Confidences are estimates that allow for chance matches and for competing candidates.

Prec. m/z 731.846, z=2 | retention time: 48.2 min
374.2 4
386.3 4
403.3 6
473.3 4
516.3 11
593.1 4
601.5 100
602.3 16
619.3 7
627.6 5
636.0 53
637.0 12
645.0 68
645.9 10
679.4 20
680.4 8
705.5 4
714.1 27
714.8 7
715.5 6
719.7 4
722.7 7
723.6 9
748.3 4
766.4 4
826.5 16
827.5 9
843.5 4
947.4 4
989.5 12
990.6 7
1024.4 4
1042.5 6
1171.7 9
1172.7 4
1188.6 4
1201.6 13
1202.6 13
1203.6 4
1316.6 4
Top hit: SSSPDYFYLQQK
Probability correct: 0.99
Theoretical neutral mass: 1461.6776 Da
Matched intensity: 69%
Bond coverage: 9 of 11
Source protein: histidine kinase (SAMN02745229_02295, A0A1M5ZIF6)
Position in protein: 101-112
Assigned peaks:
374.2 4 unknown
386.3 4 y3-NH3
403.3 6 y3
473.3 4 unknown
516.3 11 y4
593.1 4 unknown
601.5 100 y9²⁺
602.3 16 unknown
619.3 7 b6-H2O
627.6 5 unknown
636.0 53 y10-H2O²⁺
637.0 12 unknown
645.0 68 y10²⁺
645.9 10 unknown
679.4 20 y5
680.4 8 y5 13C
705.5 4 unknown
714.1 27 unknown
714.8 7 unknown
715.5 6 unknown
719.7 4 unknown
722.7 7 unknown
723.6 9 unknown
748.3 4 unknown
766.4 4 b7-H2O
826.5 16 y6
827.5 9 y6 13C
843.5 4 unknown
947.4 4 b8
989.5 12 y7
990.6 7 y7 13C
1024.4 4 unknown
1042.5 6 b9-H2O
1171.7 9 unknown
1172.7 4 unknown
1188.6 4 b10
1201.6 13 y9
1202.6 13 unknown
1203.6 4 unknown
1316.6 4 b11

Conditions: Sample details: medium: YCFA medium. Protease: trypsin. The spectra were recorded with CID fragmentation. MS2 resolution: low (0.5 m/z tolerance).